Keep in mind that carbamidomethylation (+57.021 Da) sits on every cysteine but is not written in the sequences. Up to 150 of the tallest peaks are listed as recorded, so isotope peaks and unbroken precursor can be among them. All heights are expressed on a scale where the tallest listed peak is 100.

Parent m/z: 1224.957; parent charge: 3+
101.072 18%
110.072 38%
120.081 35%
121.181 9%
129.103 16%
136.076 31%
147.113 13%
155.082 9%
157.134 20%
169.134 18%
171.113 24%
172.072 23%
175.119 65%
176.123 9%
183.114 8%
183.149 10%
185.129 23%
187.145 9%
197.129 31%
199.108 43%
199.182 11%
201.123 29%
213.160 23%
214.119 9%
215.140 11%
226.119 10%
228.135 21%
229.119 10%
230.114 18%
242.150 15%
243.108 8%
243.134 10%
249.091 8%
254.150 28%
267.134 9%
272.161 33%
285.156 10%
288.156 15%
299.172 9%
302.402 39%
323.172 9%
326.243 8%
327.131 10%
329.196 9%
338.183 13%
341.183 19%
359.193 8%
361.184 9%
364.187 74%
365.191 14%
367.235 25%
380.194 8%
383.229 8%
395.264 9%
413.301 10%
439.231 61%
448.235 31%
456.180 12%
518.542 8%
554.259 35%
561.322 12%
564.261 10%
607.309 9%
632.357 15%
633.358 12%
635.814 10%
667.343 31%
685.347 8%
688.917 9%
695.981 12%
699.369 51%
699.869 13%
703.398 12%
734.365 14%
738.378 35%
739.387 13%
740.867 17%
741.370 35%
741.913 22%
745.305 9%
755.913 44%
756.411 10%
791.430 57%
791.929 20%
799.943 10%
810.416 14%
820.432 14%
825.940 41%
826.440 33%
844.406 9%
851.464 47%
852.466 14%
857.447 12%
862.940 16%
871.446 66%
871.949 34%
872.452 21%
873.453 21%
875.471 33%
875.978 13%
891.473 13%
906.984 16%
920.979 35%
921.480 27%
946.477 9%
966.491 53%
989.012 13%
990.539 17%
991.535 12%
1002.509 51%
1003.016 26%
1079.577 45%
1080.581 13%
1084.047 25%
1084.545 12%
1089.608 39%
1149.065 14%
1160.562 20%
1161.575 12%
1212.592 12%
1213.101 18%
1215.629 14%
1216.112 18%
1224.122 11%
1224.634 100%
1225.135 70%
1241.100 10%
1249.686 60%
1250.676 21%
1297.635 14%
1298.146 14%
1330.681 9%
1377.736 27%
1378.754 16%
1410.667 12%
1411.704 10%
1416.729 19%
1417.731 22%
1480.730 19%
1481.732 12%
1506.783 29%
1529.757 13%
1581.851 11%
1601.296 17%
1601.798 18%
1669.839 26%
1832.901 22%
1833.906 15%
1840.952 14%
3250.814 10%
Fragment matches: 175.119 = y1 | 338.183 = y2 | 439.231 = y3 | 554.259 = y4 | 667.343 = y5 | 738.378 = y6 | 851.464 = y7 | 966.491 = y8 | 1079.577 = y9 | 1249.686 = y11 | 1377.736 = y12 | 1506.783 = y13 | 1669.839 = y14 | 1832.901 = y15 | 1601.296 = y28^2 | 185.129 = b2 | 272.161 = b3 | 820.432 = b8 | 891.473 = b9 | 990.539 = b10 | 1089.608 = b11 | 699.369 = b14^2 | 755.913 = b15^2 | 1581.851 = b16 | 791.430 = b16^2 | 871.446 = b17^2 | 1840.952 = b18 | 920.979 = b18^2 | 1002.509 = b19^2 | 1084.047 = b20^2 | 1212.592 = b22^2 | 1241.100 = b23^2 | 1411.704 = b26^2 | 361.184 = y6-17^2 | 254.150 = b3-18 | 367.235 = b4-18 | 873.453 = b9-18 | 862.940 = b17-17^2 | 157.134 = a2 | 171.113 = int. AV | 172.072 = int. GN | 183.114 = int. LS-18 | 201.123 = int. LS | 228.135 = int. NL | 229.119 = int. ID | 285.156 = int. GNL | 288.156 = int. SLS | 299.172 = int. NLA | 456.180 = int. YYE | 101.072 = Q immonium | 110.072 = H immonium | 136.076 = Y immonium | 176.123 = y1 13C | 699.869 = b14^2 13C | 739.387 = y6 13C | 756.411 = b15^2 13C | 791.929 = b16^2 13C | 852.466 = y7 13C | 871.949 = b17^2 13C | 872.452 = b17^2 13C2 | 921.480 = b18^2 13C | 991.535 = b10 13C | 1003.016 = b19^2 13C | 1080.581 = y9 13C | 1084.545 = b20^2 13C | 1213.101 = b22^2 13C | 1601.798 = y28^2 13C | 1833.906 = y15 13C
Matches:
- ALSLSPNHAVVHGNLACVYYEQGLIDLAIDTYR (0.99)
Calculated mass: 3671.8406 Da
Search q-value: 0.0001
From protein: UDP-N-acetylglucosamine--peptide N-acetylglucosaminyltransferase 110 kDa subunit (OGT, O15294)
Position in protein: 251-283
Species: Homo sapiens
Residues whose order the peaks leave open: A1-L2, L4-S5, P6-H8, H12-N14

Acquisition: Sample organism: Homo sapiens. Conditions of this sample: strain: U2OS; material: cells; treatment: MG132 (proteasome inhibitor); dose: 10 µM; time: 4 h; medium: DMEM with 10% fetal bovine serum; extract: diGly (K-ε-GG) antibody enrichment; fraction: pool P2. Digestion enzyme: trypsin. Instrument and fragmentation method: Q Exactive, HCD.